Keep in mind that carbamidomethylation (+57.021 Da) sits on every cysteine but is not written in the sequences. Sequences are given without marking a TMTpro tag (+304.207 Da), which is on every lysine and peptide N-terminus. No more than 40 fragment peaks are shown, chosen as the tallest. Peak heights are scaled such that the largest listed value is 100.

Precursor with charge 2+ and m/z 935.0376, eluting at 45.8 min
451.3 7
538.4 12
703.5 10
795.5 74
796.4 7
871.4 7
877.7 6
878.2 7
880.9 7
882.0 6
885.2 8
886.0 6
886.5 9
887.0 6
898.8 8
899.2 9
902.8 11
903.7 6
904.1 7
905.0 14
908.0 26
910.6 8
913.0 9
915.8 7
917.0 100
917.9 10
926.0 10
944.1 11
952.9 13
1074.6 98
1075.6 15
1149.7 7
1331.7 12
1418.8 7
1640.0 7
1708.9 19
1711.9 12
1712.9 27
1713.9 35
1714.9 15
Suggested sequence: RIEQGADGTVSK [fairly confident, 90%]
PTMs: only the fixed ones | Calculated mass: 1868.0613 Da | Share of listed intensity explained: 39% | Cleavages seen: 5 of 11 | Organism: Streptomyces formicae | Observed mass: 1868.061 Da | Order taken from the database: R1-E3, Q4-A6, G8-V10
Assigned peaks:
y1: 451.3
y2: 538.4
b3: 703.5
y5: 795.5
y5 iso1: 796.4
y6: 910.6
precursor-H2O++: 926.0
b7: 1074.6
b7 iso1: 1075.6
y9-NH3: 1149.7
b10: 1331.7
b11: 1418.8

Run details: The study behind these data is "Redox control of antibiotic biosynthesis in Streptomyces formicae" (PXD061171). Origin (species): Streptomyces formicae. Sample details: material: whole-cell biomass; medium: SFM agar; time: 5 days growth. Protease used: trypsin. These are CID spectra acquired on Orbitrap Eclipse. Low-resolution MS/MS; allow 0.5 m/z on fragment masses.